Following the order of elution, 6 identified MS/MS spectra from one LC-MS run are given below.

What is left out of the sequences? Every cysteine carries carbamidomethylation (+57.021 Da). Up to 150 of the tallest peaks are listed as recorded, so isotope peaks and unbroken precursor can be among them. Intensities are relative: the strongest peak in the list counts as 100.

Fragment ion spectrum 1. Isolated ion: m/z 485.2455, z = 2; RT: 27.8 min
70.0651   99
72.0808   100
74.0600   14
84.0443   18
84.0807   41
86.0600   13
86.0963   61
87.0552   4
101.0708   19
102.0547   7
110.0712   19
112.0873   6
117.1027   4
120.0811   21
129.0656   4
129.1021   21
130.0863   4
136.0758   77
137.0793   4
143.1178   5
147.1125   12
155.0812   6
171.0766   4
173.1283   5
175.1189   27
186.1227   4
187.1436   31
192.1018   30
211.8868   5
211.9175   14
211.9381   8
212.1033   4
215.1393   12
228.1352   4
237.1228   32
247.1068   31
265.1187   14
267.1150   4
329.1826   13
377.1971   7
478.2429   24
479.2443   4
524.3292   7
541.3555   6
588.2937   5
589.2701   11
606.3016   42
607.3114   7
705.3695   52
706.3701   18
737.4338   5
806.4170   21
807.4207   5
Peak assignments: 175.1189 [y1+ +R], 377.1971 [y3+ +MA], 478.2429 [y4+ +T], 606.3016 [y5+ +Q], 705.3695 [y6+ +V], 806.4170 [y7+ +T], 265.1187 [b2+ +YT], 588.2937 [y5-H2O+], 589.2701 [y5-NH3+], 247.1068 [b2-H2O+], 237.1228 [a2+], 228.1352 [VQ internal], 329.1826 [TVQ internal], 72.0808 [immonium V], 74.0600 [immonium T], 84.0443 [immonium Q-NH3], 101.0708 [immonium Q], 112.0873 [immonium R-NH3], 136.0758 [immonium Y], 137.0793 [immonium Y isotope], 479.2443 [y4+ isotope], 706.3701 [y6+ isotope], 807.4207 [y7+ isotope]
Candidate peptides:
* YTVQTMAR (confidence 99%)
Molecular formula: C41H68N12O13S | Calculated mass: 968.4750 Da | Error: +1.5 ppm | Cleavages seen: 6 of 7 | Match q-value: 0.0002 | Taxon: Homo sapiens

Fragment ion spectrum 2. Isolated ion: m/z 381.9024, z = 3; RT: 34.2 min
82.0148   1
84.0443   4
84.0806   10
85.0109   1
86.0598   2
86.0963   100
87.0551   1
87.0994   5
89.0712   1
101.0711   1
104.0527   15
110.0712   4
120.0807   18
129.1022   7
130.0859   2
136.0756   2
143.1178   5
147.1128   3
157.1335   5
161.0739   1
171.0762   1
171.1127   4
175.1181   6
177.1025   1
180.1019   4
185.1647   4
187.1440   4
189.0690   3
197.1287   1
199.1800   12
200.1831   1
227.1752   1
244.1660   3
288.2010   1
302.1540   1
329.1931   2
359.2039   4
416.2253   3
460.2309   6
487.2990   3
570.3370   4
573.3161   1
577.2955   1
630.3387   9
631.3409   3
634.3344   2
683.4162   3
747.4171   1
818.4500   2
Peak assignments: 175.1181 [y1+ +R], 359.2039 [y3+ +PS], 487.2990 [y4+ +K], 634.3344 [y5+ +M[Oxidation]], 747.4171 [y6+ +L], 818.4500 [y7+ +A], 227.1752 [b2+ +LI], 570.3370 [y5-CH4SO+], 683.4162 [y6-CH4SO+], 199.1800 [a2+], 143.1178 [VA-CO internal], 171.1127 [VA internal], 84.0806 [immonium K-NH3], 86.0963 [immonium L/I], 104.0527 [immonium M], 87.0994 [immonium L/I isotope], 200.1831 [a2+ isotope]
Candidate peptides:
* LIVALM[Oxidation]KPSR (confidence 99%)
Molecular formula: C51H94N14O13S | Calculated mass: 1142.6846 Da | Error: +0.7 ppm | Cleavages seen: 7 of 9 | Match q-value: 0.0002 | Taxon: Homo sapiens

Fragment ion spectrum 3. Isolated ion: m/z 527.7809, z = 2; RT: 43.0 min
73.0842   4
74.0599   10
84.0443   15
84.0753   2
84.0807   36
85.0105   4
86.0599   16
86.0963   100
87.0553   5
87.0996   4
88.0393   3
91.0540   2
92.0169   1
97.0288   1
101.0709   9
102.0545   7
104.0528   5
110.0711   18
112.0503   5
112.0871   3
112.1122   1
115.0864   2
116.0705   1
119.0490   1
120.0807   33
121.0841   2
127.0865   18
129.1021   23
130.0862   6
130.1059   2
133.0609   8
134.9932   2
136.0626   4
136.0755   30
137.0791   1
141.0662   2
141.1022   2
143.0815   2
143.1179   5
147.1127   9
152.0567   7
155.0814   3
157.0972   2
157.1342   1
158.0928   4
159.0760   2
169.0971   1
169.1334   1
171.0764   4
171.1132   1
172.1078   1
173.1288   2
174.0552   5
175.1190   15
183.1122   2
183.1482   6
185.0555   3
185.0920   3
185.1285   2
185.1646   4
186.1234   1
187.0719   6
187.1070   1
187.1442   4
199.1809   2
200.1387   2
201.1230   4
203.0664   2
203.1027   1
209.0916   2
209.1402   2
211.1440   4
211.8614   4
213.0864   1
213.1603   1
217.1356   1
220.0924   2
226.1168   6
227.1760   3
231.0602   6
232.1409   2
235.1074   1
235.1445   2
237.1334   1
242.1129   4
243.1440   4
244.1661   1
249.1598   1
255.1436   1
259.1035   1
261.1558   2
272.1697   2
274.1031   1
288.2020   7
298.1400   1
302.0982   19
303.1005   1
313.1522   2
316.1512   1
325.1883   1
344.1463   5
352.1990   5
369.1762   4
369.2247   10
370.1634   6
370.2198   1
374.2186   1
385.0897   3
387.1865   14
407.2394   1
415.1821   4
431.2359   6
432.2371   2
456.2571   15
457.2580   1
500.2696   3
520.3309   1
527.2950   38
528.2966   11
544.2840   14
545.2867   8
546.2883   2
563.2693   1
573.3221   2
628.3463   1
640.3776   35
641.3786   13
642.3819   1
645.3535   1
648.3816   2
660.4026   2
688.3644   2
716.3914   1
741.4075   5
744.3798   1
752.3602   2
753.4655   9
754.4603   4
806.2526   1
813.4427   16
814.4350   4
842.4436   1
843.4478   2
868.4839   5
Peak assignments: 175.1190 [y1+ +R], 272.1697 [y2+ +P], 369.2247 [y3+ +P], 456.2571 [y4+ +S], 640.3776 [y6+ +LA], 753.4655 [y7+ +I], 868.4839 [y8+ +D], 187.0719 [b2+ +AD], 302.0982 [b3+ +D], 415.1821 [b4+ +I], 158.0928 [y1-NH3+], 255.1436 [y2-NH3+], 352.1990 [y3-NH3+], 159.0760 [a2+], 274.1031 [a3+], 387.1865 [a4+], 344.1463 [DDI internal], 86.0963 [immonium L/I], 88.0393 [immonium D], 112.0871 [immonium R-NH3], 87.0996 [immonium L/I isotope], 303.1005 [b3+ isotope], 457.2580 [y4+ isotope], 641.3786 [y6+ isotope], 642.3819 [y6+ 2nd isotope]
Candidate peptides:
* ADDILASPPR (confidence 99%)
Molecular formula: C45H75N13O16 | Calculated mass: 1053.5455 Da | Error: +1.7 ppm | Cleavages seen: 7 of 9 | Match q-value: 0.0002 | Taxon: Homo sapiens

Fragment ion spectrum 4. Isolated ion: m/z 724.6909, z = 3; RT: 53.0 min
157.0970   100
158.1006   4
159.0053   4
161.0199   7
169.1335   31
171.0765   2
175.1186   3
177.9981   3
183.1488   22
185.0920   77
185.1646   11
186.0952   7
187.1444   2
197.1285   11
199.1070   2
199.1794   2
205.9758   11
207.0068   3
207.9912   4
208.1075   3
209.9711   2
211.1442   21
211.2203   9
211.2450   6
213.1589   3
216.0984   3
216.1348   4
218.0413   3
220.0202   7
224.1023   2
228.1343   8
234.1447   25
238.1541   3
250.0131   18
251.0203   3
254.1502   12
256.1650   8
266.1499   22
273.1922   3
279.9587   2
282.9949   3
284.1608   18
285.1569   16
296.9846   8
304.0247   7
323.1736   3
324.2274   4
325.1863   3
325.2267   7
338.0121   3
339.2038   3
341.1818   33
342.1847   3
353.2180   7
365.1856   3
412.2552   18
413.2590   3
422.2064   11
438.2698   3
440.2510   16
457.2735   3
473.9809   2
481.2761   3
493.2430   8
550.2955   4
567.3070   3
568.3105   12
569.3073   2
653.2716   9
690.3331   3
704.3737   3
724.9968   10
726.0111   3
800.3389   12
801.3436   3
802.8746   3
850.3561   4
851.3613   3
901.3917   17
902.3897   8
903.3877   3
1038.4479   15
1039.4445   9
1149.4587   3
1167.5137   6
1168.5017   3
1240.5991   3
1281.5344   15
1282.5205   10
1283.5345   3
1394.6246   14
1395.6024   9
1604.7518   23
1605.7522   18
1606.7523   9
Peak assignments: 234.1447 [y2+ +SK], 365.1856 [y3+ +M], 422.2064 [y4+ +G], 493.2430 [y5+ +A], 653.2716 [y6+ +C], 800.3389 [y7+ +F], 901.3917 [y8+ +T], 1038.4479 [y9+ +H], 1281.5344 [y11+ +NE], 1394.6246 [y12+ +L], 1604.7518 [y14+ +PI], 802.8746 [y14++], 185.0920 [b2+ +SP], 284.1608 [b3+ +V], 341.1818 [b4+ +G], 440.2510 [b5+ +V], 568.3105 [b6+ +Q], 216.1348 [y2-H2O+], 266.1499 [b3-H2O+], 323.1736 [b4-H2O+], 550.2955 [b6-H2O+], 157.0970 [a2+], 256.1650 [a3+], 412.2552 [a5+], 169.1335 [PV-CO internal], 183.1488 [PI-CO internal], 197.1285 [PV internal], 211.1442 [PI internal], 228.1343 [VQ internal], 254.1502 [PVG internal], 285.1569 [GVQ internal], 324.2274 [PIL internal], 325.1863 [VQP internal], 339.2038 [QPI internal], 353.2180 [PVGV internal], 438.2698 [VQPI internal], 481.2761 [PVGVQ internal], 704.3737 [PILNEH internal], 158.1006 [a2+ isotope], 186.0952 [b2+ isotope], 342.1847 [b4+ isotope], 413.2590 [a5+ isotope], 801.3436 [y7+ isotope], 902.3897 [y8+ isotope], 903.3877 [y8+ 2nd isotope], 1039.4445 [y9+ isotope], 1605.7522 [y14+ isotope], 1606.7523 [y14+ 2nd isotope]
Candidate peptides:
* SPVGVQPILNEHTFCAGMSK (confidence 99%)
Molecular formula: C94H150N26O29S2 | Calculated mass: 2171.0503 Da | Error: +0.2 ppm | Cleavages seen: 15 of 19 | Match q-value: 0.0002 | Taxon: Homo sapiens

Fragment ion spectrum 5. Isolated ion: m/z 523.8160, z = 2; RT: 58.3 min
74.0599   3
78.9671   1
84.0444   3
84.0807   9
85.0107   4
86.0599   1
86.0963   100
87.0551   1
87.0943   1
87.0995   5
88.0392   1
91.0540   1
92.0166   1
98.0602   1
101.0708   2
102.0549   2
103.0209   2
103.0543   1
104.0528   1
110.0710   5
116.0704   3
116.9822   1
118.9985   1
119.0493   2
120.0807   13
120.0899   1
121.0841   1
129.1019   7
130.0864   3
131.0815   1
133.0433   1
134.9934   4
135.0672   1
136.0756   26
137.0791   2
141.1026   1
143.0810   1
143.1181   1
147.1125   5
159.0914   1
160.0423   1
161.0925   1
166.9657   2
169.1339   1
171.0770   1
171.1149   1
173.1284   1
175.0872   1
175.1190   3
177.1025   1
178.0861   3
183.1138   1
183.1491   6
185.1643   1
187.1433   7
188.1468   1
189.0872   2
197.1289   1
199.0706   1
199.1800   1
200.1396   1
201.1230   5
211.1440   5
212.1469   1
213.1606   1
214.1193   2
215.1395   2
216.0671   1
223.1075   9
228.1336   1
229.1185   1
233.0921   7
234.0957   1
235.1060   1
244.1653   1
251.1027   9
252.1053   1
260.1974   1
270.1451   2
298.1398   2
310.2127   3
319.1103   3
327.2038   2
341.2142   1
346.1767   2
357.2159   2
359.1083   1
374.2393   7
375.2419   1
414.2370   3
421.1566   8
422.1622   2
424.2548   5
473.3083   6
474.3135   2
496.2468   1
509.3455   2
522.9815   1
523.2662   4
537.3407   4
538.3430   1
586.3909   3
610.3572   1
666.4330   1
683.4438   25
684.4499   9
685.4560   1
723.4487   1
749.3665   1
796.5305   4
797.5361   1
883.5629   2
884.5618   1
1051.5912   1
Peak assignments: 147.1125 [y1+ +K], 260.1974 [y2+ +L], 374.2393 [y3+ +N], 473.3083 [y4+ +V], 586.3909 [y5+ +I], 683.4438 [y6+ +P], 796.5305 [y7+ +L], 883.5629 [y8+ +S], 251.1027 [b2+ +YS], 129.1019 [y1-H2O+], 130.0864 [y1-NH3+], 357.2159 [y3-NH3+], 233.0921 [b2-H2O+], 346.1767 [b3-H2O+], 223.1075 [a2+], 173.1284 [SL-CO internal], 183.1138 [SL-H2O internal], 183.1491 [LP-CO internal], 185.1643 [IV-CO internal], 200.1396 [NL-CO internal], 201.1230 [SL internal], 211.1440 [LP internal], 213.1606 [IV internal], 214.1193 [VN internal], 228.1336 [NL internal], 310.2127 [PIV internal], 327.2038 [IVN internal], 424.2548 [PIVN internal], 537.3407 [PIVNL internal], 84.0807 [immonium K-NH3], 86.0963 [immonium L/I], 87.0551 [immonium N], 136.0756 [immonium Y], 87.0995 [immonium L/I isotope], 137.0791 [immonium Y isotope], 212.1469 [LP internal isotope], 234.0957 [b2-H2O+ isotope], 252.1053 [b2+ isotope], 375.2419 [y3+ isotope], 474.3135 [y4+ isotope], 538.3430 [PIVNL internal isotope], 684.4499 [y6+ isotope], 685.4560 [y6+ 2nd isotope], 797.5361 [y7+ isotope], 884.5618 [y8+ isotope]
Candidate peptides:
* YSLPIVNLK (confidence 99%)
Molecular formula: C50H83N11O13 | Calculated mass: 1045.6172 Da | Error: +0.3 ppm | Cleavages seen: 8 of 8 | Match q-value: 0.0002 | Taxon: Homo sapiens

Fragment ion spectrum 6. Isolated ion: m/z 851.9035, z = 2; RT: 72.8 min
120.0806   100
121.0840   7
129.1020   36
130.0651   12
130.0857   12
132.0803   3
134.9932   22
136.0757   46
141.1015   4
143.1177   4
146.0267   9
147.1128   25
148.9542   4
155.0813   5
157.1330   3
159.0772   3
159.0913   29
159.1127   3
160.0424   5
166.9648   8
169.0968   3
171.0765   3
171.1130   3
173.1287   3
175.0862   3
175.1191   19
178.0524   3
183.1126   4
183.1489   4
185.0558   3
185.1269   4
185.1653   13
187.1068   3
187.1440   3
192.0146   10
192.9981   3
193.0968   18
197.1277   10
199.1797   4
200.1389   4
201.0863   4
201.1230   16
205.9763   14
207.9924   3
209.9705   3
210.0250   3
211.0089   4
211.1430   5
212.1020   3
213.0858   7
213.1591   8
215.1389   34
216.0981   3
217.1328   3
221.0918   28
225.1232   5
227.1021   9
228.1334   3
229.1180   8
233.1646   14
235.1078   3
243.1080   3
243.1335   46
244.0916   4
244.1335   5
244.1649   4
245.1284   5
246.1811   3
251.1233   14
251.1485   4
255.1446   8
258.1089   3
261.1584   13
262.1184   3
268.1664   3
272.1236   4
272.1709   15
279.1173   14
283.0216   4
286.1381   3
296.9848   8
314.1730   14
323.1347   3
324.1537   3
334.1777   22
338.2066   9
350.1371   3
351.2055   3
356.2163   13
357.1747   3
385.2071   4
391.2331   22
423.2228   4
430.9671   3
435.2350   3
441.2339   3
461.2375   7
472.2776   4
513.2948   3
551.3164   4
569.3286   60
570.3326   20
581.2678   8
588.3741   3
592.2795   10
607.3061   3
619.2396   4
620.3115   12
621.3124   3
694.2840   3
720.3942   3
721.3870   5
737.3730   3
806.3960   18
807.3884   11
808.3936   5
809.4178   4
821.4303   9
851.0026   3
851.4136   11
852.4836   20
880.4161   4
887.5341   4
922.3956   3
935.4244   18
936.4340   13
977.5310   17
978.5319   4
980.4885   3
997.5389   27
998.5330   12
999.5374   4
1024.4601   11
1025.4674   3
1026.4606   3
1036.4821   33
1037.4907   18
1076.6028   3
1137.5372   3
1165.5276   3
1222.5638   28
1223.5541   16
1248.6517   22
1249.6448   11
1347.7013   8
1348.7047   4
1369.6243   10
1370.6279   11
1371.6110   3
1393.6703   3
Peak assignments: 175.1191 [y1+ +R], 272.1709 [y2+ +P], 435.2350 [y3+ +Y], 620.3115 [y5+ +GQ], 806.3960 [y6+ +W], 935.4244 [y7+ +E], 1036.4821 [y8+ +T], 1222.5638 [y9+ +W], 1369.6243 [y10+ +F], 221.0918 [b2+ +GY], 334.1777 [b3+ +L], 255.1446 [y2-NH3+], 193.0968 [a2+], 120.0806 [immonium F], 136.0757 [immonium Y], 159.0913 [immonium W], 121.0840 [immonium F isotope], 621.3124 [y5+ isotope], 936.4340 [y7+ isotope], 1037.4907 [y8+ isotope], 1370.6279 [y10+ isotope]
Candidate peptides:
* GYLFWTEWGQYPR (confidence 99%)
Molecular formula: C84H107N19O20 | Calculated mass: 1701.7940 Da | Error: -0.9 ppm | Cleavages seen: 10 of 12 | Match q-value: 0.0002 | Taxon: Homo sapiens
Likely also present: EILVGDVGVTITDPFK, charge 2, m/z 851.96; its peaks: 147.1128 [y1+], 243.1335 [b2+], 356.2163 [b3+], 391.2331 [y3+], 607.3061 [y5+], 720.3942 [y6+], 977.5310 [y9+], 1076.6028 [y10+], 1248.6517 [y12+]

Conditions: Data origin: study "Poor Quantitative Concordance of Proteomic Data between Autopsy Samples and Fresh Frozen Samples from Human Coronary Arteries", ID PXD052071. Sample origin: Homo sapiens. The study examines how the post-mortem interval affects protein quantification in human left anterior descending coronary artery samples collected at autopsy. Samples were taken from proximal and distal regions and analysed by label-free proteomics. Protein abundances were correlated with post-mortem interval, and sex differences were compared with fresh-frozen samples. Digestion of the proteins employed trypsin. Tandem mass spectra were obtained on Q Exactive HF by means of HCD fragmentation.